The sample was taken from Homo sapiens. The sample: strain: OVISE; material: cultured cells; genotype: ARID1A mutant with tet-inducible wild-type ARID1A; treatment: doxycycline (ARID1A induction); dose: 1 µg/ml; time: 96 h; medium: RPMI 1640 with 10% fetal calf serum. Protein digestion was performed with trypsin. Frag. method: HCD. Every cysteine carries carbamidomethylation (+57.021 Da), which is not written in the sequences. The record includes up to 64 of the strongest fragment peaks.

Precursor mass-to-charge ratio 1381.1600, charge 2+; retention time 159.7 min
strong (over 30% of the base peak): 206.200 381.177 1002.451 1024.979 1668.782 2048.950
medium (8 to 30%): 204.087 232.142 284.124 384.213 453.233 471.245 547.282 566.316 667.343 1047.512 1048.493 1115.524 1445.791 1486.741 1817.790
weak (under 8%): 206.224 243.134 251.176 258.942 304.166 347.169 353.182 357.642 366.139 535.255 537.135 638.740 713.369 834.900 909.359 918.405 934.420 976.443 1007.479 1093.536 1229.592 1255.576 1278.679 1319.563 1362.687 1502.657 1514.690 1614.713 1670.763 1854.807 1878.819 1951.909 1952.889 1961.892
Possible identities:
#1 [+42.0106]-LLDSLEPPGEPGPSTNIPENDTVDGR: 0.90
Modified residues: acetylation on the N-terminus
Elemental formula: C117H185N31O46
Matched intensity: 67%
Source protein: Protein TFG (TFG, Q92734)
Taxon: Homo sapiens
Precursor neutral mass: 2760.305 Da
Marked peaks: y2 232.142; internal LE 243.134; b2-H2O 251.176; internal PGE 284.124; y3 347.169; internal EPPG 381.177; b3 384.213; b4-H2O 453.233; b4 471.245; y5 547.282; b5-H2O 566.316; b6 713.369; y16++ 834.900; y19++ 976.443; y9 1002.451; y20++ 1024.979; b10 1093.536; y10 1115.524; y11 1229.592; y14 1514.690; y16 1668.782; y19 1951.909; y20 2048.950